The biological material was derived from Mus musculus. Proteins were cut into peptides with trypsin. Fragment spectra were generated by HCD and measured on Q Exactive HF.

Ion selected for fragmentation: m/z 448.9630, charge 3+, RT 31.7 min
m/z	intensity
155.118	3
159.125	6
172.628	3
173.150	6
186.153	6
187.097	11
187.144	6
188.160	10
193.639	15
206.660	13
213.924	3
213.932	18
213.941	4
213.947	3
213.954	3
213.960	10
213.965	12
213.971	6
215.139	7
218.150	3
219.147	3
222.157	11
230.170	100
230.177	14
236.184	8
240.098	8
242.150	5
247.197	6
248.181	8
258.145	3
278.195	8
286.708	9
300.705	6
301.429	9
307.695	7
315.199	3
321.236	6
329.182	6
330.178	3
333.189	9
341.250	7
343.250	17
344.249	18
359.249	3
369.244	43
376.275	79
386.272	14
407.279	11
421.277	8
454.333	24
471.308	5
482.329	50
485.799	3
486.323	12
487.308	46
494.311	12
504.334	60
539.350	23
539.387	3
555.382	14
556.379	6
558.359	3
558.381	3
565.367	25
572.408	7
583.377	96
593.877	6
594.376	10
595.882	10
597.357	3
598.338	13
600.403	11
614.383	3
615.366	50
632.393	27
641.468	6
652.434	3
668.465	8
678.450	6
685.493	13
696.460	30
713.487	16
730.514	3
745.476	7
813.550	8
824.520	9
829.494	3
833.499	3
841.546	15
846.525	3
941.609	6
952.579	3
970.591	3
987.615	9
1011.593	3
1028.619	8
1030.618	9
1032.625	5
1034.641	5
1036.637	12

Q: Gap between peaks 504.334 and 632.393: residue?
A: The match is glutamine (Q): gap 128.059, residue mass 128.059.

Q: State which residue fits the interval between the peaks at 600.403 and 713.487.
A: Difference 113.084, in line with leucine or isoleucine (L/I) (residue mass 113.084).

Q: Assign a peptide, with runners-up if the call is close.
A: (+229.16)-RLTLQQK(+229.16)
Posterior probability: 99%

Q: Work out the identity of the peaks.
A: {"187.144": "internal LT-CO", "193.639": "b1++", "215.139": "internal LT", "230.170": "intact tag", "242.150": "internal LQ", "300.705": "b3++", "359.249": "y1-NH3", "376.275": "y1", "386.272": "b1", "421.277": "b5++", "471.308": "y6-H2O++", "482.329": "b2-NH3", "486.323": "y2-H2O", "487.308": "y2-NH3", "504.334": "y2", "572.408": "a3", "583.377": "b3-NH3", "600.403": "b3", "614.383": "y3-H2O", "615.366": "y3-NH3", "632.393": "y3", "685.493": "a4", "696.460": "b4-NH3", "713.487": "b4", "745.476": "y4", "813.550": "a5", "824.520": "b5-NH3", "829.494": "y5-NH3", "841.546": "b5", "846.525": "y5", "952.579": "b6-NH3"}

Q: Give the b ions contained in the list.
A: b1, b3, b4 and b5.

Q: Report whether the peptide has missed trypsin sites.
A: The enzyme failed to cut after R1, giving a count of 1.

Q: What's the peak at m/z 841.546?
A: m/z 841.546 is labelled b5, which refers to the first 5 residues (RLTLQ), charge 1+.